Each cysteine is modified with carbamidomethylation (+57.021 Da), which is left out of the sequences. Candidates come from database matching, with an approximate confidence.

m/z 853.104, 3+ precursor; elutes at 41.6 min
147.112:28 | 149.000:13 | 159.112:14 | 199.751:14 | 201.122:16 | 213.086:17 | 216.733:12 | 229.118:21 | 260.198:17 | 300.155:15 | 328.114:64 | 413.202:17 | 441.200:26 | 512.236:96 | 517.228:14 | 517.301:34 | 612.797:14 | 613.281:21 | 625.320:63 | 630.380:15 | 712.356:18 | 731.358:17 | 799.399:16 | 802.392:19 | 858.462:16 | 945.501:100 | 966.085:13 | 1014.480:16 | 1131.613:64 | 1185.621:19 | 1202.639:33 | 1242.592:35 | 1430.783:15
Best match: DPDIAISSNTLDIASVSNNIEQIK
Posterior probability: 50%
Alternative assignments: DPDIAISSNTLDIASVSNNLEQIK (prob. 50%)
Mass alone cannot separate the I and L versions.
Fragment ions (first sequence): 147.112 y1 | 260.198 y2 | 517.301 y4 | 630.380 y5 | 858.462 y7 | 945.501 y8 | 1131.613 y10 | 1202.639 y11 | 213.086 b2 | 328.114 b3 | 441.200 b4 | 512.236 b5 | 625.320 b6 | 712.356 b7 | 799.399 b8 | 1014.480 b10 | 1242.592 b12 | 1185.621 y11-NH3 | 413.202 a4 | 201.122 IS internal | 229.118 DI internal | 300.155 DIA internal

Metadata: Proteolysis: trypsin. For these measurements the instrument was Q Exactive HF and fragmentation was done by HCD.